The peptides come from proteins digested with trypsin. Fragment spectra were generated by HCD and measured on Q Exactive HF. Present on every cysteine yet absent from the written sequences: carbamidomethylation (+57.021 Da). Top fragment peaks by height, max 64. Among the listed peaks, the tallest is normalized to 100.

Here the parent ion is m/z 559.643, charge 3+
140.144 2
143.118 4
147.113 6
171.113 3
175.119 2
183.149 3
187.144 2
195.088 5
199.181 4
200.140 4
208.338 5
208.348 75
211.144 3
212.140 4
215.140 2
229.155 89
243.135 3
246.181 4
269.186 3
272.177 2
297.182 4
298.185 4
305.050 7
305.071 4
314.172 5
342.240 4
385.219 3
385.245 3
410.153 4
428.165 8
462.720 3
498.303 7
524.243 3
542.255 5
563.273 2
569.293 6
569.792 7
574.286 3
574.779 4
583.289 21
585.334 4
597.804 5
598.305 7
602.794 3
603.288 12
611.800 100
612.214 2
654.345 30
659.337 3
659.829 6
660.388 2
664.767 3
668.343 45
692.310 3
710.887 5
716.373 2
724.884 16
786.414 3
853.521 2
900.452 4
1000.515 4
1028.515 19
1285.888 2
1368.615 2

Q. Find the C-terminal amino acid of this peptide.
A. Leucine or isoleucine (L/I)

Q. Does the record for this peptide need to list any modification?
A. Modifications to report: none.

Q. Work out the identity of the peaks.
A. y2 +PL (229.155), y3 +L (342.240), b3 +RDI (385.219), b4 +L (498.303), b5 +S (585.334), b7 +SN (786.414), b8 +N (900.452), b9 +Q (1028.515), b10(2+) +H (583.289), b11(2+) +G (611.800), b12(2+) +I (668.343), b13(2+) +L (724.884), y2-H2O (211.144), b10-H2O(2+) (574.286), b10-NH3(2+) (574.779), b11-H2O(2+) (602.794), b11-NH3(2+) (603.288), b12-H2O(2+) (659.337), b12-NH3(2+) (659.829), b13-NH3(2+) (716.373), a9 (1000.515), internal-GI-CO (143.118), internal-GI (171.113), internal-HG (195.088)

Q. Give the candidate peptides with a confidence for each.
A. RDILSSNNQHGILPL
How sure: 99%

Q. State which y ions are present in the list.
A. y2 and y3.

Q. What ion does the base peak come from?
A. The annotation at m/z 611.800 is b11(2+), which stands for the first 11 residues (RDILSSNNQHG), charge 2+.